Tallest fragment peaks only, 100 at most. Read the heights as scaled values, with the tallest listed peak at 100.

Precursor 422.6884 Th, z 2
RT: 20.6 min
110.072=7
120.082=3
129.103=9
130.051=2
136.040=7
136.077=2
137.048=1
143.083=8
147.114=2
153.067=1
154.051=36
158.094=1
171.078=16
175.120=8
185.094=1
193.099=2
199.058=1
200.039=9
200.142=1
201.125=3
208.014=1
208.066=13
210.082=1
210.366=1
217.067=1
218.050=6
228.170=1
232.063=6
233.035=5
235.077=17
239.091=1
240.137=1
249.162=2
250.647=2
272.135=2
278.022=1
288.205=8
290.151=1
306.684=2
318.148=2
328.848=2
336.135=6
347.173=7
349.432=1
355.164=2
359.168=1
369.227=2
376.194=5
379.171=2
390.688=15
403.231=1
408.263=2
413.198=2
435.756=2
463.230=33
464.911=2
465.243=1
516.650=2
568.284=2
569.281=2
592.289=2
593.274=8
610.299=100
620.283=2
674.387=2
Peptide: SM(ox)FSSNR
Probability correct: 99%
Could also be: none close
Elemental formula: C33H53N11O13S | Intensity explained: 55% | From protein: Histone-lysine N-methyltransferase EZH2 (EZH2, Q15910) | Location: 40-46 | Taxon: Homo sapiens | Observed mass: 843.362 Da
Fragment matches:
mz,ion
120.082,F immonium
158.094,y1-NH3+
171.078,b2-CH4SO+
175.120,y1+
217.067,b2-H2O+
235.077,b2+
272.135,y2-NH3+
318.148,b3-CH4SO+
347.173,y6-CH4SO++
359.168,y3-NH3+
376.194,y3+
379.171,y6++
390.688,precursor-CH4SO++
463.230,y4+
592.289,y5-H2O+
593.274,y5-NH3+
610.299,y5+

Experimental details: Organism(s): Homo sapiens. The digesting enzyme was trypsin. Precursor fragmentation: HCD.